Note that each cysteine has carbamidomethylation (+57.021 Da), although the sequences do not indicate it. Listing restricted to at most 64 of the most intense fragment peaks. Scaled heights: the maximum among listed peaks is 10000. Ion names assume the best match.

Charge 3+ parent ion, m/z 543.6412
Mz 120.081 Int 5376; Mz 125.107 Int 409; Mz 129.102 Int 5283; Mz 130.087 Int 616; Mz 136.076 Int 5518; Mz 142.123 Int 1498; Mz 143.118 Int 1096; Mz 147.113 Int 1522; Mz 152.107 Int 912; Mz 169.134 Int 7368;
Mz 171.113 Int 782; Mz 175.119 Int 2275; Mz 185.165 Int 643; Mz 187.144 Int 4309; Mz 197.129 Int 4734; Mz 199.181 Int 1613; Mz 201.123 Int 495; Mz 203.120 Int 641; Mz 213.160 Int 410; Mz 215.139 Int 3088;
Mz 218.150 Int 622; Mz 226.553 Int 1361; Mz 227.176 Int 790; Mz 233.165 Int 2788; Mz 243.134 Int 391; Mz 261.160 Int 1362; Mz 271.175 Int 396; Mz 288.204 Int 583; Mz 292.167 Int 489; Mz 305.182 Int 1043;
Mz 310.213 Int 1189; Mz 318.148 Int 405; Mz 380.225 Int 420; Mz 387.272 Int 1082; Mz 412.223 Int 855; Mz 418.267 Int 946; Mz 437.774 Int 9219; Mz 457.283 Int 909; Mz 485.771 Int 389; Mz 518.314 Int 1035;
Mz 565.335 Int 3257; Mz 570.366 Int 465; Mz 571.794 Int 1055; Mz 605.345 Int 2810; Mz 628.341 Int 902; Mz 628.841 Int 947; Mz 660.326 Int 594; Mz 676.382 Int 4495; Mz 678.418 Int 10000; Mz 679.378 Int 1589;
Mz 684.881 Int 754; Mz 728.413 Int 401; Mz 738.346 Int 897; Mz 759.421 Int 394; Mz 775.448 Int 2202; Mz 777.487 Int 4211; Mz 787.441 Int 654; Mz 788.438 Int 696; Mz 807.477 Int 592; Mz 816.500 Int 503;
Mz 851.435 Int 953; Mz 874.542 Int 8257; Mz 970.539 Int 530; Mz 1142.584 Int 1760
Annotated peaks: 175.119 [y1], 288.204 [y2], 387.272 [y3], 679.378 [y5], 807.477 [y6], 970.539 [y7], 485.771 [y7^2+], 1142.584 [y9], 571.794 [y9^2+], 628.341 [y10^2+], 684.881 [y11^2+], 261.160 [b2], 271.175 [y2-17], 233.165 [a2], 120.081 [immonium F], 136.076 [immonium Y], 628.841 [y10^2+ iso1]
Ranking: {"FIIIGDYKYEVLR": "99%"}
Modified residues: none | Chemical formula: C79H121N17O20 | Intensity explained: 23% | Bonds covered: 9 of 12 | Source protein: Nucleoside-diphosphate-sugar pyrophosphorylase family protein (Ferpe_1864, H9UEH1) | Residues: 50-62 | Taxon: Fervidobacterium pennivorans | Residues whose order the peaks leave open: F1-I2, G5-D6, Y9-E10
Likely co-fragmented peptide: YKELM[Oxidation]GLVASMVLR (3+), giving 292.167 [b2], 518.314 [y4], 605.345 [y5], 676.382 [y6], 738.346 [b6], 775.448 [y7], 851.435 [b7]

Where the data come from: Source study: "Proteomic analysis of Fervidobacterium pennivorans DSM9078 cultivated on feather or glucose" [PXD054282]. The sample was prepared from Fervidobacterium pennivorans DSM 9078. Sample details: strain: DSM 9078; genome: CP003260. For digestion, trypsin was used. The experiment used Orbitrap Exploris 480 as its mass spectrometer.